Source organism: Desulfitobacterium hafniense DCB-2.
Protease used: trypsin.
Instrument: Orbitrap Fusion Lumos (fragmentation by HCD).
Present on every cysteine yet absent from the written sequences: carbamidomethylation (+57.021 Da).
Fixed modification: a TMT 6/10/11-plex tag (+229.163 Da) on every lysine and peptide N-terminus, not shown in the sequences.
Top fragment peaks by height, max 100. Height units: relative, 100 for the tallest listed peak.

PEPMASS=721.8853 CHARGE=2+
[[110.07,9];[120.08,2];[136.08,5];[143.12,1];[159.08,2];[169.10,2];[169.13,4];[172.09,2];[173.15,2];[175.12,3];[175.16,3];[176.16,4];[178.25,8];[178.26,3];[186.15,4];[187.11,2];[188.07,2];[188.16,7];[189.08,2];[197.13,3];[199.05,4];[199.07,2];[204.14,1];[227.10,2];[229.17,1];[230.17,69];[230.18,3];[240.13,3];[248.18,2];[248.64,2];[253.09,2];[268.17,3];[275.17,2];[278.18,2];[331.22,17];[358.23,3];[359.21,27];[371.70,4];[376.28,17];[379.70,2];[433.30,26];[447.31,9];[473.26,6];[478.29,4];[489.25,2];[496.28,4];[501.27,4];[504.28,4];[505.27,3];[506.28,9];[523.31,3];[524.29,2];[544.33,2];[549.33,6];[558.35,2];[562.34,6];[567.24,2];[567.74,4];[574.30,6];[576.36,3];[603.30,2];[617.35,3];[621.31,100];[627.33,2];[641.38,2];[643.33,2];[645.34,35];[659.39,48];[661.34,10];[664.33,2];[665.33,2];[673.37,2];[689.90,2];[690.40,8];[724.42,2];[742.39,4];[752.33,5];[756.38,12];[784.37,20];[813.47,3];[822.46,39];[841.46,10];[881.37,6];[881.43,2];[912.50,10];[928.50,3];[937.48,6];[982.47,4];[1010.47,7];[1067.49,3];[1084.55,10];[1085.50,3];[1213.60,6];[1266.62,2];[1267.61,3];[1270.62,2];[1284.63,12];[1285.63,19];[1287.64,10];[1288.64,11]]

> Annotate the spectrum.
376.28: y(1) | 433.30: y(2) | 562.34: y(3) | 659.39: y(4) | 822.46: y(5) | 937.48: y(6) | 1084.55: y(7) | 359.21: b(1) | 506.28: b(2) | 621.31: b(3) | 784.37: b(4) | 881.43: b(5) | 1010.47: b(6) | 1067.49: b(7) | 544.33: y(3)-H2O | 641.38: y(4)-H2O | 603.30: b(3)-H2O | 331.22: a(1) | 478.29: a(2) | 756.38: a(4) | 982.47: a(6) | 227.10: int(PE) | 120.08: imm. F | 136.08: imm. Y | 230.17: cleaved tag

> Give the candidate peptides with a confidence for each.
EFDYPEGK
ID confidence: secure
Alternative assignments: nothing close

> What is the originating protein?
UPF0182 protein DSY1630 (DSY1630, Q24X23), residues 492 to 499.

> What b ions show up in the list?
b1, b2, b3, b4, b5, b6 and b7.